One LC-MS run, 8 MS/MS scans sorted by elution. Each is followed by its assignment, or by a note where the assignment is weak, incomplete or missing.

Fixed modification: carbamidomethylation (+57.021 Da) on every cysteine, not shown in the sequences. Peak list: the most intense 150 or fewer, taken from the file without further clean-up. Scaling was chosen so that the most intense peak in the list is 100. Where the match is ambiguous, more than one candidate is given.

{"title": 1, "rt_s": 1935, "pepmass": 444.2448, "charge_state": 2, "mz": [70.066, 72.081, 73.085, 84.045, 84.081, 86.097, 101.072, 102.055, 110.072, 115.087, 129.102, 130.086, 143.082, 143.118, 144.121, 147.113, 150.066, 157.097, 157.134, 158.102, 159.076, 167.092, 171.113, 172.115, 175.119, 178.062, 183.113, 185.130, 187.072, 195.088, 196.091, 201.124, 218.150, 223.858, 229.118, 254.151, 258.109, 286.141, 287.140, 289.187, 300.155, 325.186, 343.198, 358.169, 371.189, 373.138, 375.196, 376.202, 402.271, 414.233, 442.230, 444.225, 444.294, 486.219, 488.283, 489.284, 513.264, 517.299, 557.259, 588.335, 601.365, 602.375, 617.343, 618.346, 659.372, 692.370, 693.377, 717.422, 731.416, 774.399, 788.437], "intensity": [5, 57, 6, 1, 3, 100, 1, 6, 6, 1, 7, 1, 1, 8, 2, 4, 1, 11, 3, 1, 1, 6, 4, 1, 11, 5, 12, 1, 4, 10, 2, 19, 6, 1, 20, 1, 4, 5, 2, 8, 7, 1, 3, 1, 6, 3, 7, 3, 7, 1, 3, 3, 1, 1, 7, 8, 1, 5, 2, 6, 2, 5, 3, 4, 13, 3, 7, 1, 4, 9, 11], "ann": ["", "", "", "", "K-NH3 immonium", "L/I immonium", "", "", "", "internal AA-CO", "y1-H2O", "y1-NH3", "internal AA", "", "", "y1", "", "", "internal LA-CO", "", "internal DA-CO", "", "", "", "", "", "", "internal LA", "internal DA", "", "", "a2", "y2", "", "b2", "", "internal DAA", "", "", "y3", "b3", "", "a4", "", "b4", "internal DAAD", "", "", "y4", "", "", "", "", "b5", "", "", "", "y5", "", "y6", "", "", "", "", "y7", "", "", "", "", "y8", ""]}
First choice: LDAADLAAK
Chance of being right: 99%
Alternative assignments: -
Precursor mass error: -1.1 ppm
Cleavages seen: 8 of 8
Protein: Glutamyl-tRNA(Gln) amidotransferase subunit A (gatA, A0AAD3X4W2)
Protein positions: 7-15

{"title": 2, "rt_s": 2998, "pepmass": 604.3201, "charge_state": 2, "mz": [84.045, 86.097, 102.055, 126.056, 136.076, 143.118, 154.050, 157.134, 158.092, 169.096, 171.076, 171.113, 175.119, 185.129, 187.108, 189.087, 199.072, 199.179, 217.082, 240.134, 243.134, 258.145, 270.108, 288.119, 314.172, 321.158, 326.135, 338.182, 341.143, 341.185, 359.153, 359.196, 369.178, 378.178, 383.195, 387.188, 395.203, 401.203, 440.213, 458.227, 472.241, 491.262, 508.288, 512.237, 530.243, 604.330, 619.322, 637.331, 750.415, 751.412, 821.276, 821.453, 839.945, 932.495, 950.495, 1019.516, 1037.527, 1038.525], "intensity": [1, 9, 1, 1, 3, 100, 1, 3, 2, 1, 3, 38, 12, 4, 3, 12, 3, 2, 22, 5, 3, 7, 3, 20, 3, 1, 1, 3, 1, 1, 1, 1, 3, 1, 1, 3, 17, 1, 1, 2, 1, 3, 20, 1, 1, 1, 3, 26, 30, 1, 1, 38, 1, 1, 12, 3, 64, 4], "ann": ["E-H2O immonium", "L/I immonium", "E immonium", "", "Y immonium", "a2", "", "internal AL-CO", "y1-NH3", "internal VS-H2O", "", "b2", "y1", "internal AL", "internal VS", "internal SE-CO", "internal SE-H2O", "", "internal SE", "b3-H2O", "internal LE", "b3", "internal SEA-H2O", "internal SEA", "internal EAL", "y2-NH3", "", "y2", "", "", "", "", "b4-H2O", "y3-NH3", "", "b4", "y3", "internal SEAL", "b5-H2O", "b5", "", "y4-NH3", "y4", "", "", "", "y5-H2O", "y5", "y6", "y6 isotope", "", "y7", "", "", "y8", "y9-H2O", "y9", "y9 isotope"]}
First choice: AVSEALEIGYR
Chance of being right: 99%
Alternative assignments: -
Precursor mass error: +1.0 ppm
Cleavages seen: 9 of 10

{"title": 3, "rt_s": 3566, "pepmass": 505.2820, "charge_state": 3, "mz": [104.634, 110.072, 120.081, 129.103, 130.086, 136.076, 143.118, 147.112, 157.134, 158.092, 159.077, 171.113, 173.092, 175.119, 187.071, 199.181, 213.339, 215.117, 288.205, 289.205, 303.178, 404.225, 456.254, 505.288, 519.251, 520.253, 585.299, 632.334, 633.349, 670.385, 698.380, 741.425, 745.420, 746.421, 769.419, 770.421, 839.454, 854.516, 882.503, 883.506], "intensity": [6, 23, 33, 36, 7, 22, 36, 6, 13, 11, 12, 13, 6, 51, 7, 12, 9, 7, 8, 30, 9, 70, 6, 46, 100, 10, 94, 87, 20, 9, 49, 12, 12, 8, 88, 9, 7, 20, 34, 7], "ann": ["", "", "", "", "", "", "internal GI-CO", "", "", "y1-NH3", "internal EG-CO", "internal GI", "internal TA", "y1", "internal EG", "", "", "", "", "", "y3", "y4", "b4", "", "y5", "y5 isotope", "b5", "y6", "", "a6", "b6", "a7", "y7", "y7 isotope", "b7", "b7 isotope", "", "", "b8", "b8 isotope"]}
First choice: REGIEIAIIDTAGR
Chance of being right: 99%
Alternative assignments: -
Precursor mass error: -1.2 ppm
Cleavages seen: 9 of 13
Protein: Signal recognition particle receptor FtsY (ftsY, A0A4Y4B6J2)
Protein positions: 171-184

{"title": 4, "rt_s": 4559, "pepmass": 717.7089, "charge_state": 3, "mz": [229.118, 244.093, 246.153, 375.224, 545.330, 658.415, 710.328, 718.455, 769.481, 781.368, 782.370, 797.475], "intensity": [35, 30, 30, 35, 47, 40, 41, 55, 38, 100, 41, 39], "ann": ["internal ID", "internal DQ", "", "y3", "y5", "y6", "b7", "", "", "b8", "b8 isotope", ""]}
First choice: LHEAMGAAIDQDGALIGIVEK
Chance of being right: 90%
Alternative assignments: -
Precursor mass error: +0.3 ppm
Cleavages seen: 5 of 20

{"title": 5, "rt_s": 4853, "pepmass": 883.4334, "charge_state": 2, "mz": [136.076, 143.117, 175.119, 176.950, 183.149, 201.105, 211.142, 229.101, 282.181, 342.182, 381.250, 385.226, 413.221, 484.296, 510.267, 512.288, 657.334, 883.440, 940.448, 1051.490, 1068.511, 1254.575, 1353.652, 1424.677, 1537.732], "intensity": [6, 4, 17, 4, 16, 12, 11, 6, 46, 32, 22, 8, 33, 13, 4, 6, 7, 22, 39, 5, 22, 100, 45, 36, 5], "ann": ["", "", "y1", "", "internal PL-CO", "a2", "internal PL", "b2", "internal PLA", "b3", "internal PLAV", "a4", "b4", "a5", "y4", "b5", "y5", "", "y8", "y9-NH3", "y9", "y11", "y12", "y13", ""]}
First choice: MPLAVGEQGPEFSFTR
Chance of being right: 99%
Alternative assignments: -
Precursor mass error: +1.0 ppm
Cleavages seen: 9 of 15

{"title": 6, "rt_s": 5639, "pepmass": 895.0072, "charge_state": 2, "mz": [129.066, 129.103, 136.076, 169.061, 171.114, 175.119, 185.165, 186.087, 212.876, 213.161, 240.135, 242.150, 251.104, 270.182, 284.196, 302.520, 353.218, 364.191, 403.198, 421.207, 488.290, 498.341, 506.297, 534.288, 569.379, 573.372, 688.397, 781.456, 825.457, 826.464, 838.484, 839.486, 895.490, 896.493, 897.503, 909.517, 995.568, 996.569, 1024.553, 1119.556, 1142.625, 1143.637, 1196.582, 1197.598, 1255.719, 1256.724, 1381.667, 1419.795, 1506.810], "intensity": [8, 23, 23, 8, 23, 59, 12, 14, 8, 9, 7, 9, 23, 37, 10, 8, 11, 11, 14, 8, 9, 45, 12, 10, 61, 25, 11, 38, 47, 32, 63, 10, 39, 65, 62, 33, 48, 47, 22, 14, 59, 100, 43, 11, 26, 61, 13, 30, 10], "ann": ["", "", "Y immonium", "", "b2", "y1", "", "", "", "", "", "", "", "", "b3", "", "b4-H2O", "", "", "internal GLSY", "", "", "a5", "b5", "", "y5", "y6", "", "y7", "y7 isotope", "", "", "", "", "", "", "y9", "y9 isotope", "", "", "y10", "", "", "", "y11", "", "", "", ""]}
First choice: LGLSYLFVAHDLSVVR
Chance of being right: 50%
Alternative assignments: LGISYLFVAHDLSVVR, probability 50%
Probably co-isolated: LVGLQMYDAQIAGQGDDAGPDAPLIR, 3+, precursor 895.45. Ions: b2 213.161, b3 270.182, y4 498.341, y5 569.379, y7 781.456, y8 838.484, y9 909.517, b10 1119.556, y14 1381.667

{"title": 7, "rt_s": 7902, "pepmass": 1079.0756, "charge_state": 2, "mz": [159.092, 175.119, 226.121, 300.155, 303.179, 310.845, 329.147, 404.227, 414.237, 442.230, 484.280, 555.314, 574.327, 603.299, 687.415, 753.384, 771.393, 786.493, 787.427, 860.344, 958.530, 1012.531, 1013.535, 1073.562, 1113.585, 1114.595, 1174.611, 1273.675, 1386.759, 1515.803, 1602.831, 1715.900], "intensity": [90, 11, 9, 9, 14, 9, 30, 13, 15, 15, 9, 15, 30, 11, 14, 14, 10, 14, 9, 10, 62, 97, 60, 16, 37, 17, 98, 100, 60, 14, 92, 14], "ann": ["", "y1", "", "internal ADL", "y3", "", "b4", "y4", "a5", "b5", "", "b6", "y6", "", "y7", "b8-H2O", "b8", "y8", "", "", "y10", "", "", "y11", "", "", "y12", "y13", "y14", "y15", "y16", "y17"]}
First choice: AAADLLSEIVTDGDVLGLTAGR
Chance of being right: 99%
Alternative assignments: -
Precursor mass error: +1.9 ppm
Cleavages seen: 15 of 21

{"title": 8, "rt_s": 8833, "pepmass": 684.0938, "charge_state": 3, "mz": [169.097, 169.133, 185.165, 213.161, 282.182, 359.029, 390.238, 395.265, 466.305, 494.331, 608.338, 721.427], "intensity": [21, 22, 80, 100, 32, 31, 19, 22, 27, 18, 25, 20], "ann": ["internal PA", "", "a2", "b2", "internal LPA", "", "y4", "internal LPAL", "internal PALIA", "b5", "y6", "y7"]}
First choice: IVLPALIAPVTAGLIAFAATK
Chance of being right: 90%
Alternative assignments: -
Precursor mass error: -0.3 ppm
Cleavages seen: 5 of 20
Protein: Inorganic phosphate transporter (NMQ05_10505, A0ACD4B1W1)
Protein positions: 142-162

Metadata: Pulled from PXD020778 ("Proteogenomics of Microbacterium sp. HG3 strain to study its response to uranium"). Species: Microbacterium sp. Sample conditions: strain: HG3. Protease: trypsin. Measured on Q Exactive HF.